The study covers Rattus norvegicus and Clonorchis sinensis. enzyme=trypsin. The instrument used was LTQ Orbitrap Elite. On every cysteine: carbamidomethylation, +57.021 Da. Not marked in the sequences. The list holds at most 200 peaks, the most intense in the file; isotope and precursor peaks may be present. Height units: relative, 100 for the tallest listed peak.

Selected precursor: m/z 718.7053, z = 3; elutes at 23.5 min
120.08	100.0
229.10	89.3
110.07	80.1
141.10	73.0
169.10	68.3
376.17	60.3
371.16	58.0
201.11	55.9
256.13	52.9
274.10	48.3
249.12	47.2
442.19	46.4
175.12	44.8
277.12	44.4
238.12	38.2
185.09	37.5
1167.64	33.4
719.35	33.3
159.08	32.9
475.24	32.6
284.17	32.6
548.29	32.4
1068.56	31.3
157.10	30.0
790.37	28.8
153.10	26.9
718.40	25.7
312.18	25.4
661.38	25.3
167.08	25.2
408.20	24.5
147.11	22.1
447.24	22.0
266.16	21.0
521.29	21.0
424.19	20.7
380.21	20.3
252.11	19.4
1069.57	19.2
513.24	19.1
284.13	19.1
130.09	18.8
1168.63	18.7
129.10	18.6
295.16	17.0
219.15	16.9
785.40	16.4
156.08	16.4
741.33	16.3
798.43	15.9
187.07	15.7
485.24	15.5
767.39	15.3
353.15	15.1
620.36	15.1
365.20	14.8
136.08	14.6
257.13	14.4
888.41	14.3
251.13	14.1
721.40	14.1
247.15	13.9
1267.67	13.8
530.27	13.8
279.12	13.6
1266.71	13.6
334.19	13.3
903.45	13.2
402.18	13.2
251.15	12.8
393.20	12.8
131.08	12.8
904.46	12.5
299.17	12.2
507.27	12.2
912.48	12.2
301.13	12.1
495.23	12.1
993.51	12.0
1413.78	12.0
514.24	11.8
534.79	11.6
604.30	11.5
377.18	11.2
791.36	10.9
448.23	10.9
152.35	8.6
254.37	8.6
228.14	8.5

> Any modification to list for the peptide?
Modifications to report: none.

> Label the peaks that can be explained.
120.08 immonium F; 229.10 internal PM; 110.07 immonium H; 141.10 a2; 169.10 b2; 376.17 internal PMF; 371.16 internal PSAD; 201.11 internal PM-CO; 256.13 b3; 274.10 internal SAD; 442.19 b5; 238.12 b3-H2O; 185.09 internal PS; 1167.64 y10; 159.08 internal SA; 284.17 y2; 548.29 y4; 1068.56 y9; 157.10 internal VG; 661.38 y5; 167.08 internal PS-H2O; 408.20 internal GVNH; 147.11 y1; 447.24 y3; 266.16 y2-H2O; 424.19 b5-H2O; 252.11 internal NH; 1069.57 y9 isotope; 513.24 b6; 284.13 internal DAP; 130.09 y1-NH3; 129.10 y1-H2O; 219.15 internal FV-CO; 741.33 b8; 798.43 y6; 187.07 internal AD; 485.24 a6; 365.20 internal NHL; 136.08 immonium Y; 888.41 b9; 251.13 internal MF-CO; 247.15 internal FV; 530.27 y4-H2O; 279.12 internal MF; 1266.71 y11; 402.18 internal TYH; 251.15 internal HL; 131.08 internal SA-CO; 912.48 y7; 301.13 internal YH; 495.23 b6-H2O; 993.51 y18++; 1413.78 y12; 534.79 y9++; 377.18 internal PMF isotope; 448.23 y7-NH3++; 228.14 a3

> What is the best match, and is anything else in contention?
APSADAPMFVVGVNHLTYHK - confident

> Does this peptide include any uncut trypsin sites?
None.